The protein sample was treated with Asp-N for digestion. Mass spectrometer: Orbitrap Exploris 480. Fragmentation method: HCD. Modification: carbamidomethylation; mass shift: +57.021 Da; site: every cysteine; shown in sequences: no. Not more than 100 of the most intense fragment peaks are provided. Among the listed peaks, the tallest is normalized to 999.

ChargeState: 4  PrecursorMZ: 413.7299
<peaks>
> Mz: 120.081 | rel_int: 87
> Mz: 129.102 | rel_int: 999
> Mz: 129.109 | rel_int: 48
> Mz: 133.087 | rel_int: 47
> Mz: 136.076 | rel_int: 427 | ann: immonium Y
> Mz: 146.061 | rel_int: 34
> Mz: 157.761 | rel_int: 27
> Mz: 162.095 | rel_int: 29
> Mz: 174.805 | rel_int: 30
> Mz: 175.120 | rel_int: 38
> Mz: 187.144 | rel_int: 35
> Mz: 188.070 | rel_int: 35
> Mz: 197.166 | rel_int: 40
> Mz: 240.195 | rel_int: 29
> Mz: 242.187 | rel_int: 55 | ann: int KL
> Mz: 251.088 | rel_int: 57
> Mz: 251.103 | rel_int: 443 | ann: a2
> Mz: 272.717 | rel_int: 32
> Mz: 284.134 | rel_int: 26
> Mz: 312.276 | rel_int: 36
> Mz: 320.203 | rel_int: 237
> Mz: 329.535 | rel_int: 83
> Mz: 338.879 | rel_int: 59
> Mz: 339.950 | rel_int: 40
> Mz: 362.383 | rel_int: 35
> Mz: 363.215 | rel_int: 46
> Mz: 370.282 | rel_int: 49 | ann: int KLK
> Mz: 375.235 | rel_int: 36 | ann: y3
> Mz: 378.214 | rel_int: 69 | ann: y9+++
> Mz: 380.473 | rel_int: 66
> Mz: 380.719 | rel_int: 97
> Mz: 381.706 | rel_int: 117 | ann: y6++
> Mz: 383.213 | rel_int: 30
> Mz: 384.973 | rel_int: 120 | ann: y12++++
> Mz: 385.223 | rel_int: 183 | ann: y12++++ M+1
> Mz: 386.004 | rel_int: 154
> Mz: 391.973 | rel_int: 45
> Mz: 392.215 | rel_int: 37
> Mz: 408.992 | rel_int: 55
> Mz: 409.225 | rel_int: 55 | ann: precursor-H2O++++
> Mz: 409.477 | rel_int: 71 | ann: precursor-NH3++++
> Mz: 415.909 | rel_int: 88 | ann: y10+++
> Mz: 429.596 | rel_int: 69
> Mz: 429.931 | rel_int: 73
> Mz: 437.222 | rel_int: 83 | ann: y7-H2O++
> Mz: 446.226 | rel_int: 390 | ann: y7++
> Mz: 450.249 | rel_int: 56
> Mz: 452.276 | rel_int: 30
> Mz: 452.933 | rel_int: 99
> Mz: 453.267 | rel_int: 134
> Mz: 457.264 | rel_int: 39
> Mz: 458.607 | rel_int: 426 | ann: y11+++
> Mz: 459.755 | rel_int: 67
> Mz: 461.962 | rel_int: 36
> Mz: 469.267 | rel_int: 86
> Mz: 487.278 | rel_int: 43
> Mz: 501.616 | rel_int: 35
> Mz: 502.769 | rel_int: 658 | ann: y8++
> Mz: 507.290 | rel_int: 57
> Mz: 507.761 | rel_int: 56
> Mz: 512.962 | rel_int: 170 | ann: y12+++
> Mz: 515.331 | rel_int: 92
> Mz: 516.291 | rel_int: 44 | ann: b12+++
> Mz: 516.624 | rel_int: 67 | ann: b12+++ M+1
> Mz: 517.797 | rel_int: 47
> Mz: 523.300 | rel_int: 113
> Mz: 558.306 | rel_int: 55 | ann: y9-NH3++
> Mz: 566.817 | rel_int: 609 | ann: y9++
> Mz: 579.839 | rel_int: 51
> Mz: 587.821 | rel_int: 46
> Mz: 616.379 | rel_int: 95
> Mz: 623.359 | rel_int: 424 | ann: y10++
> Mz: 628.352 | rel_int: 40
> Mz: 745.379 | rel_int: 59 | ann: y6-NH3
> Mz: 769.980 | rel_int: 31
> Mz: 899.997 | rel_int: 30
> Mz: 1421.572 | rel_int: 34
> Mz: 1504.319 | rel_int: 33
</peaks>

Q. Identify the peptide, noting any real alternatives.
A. DYKLKLECARIRS
Certainty: 99%
Could also be: -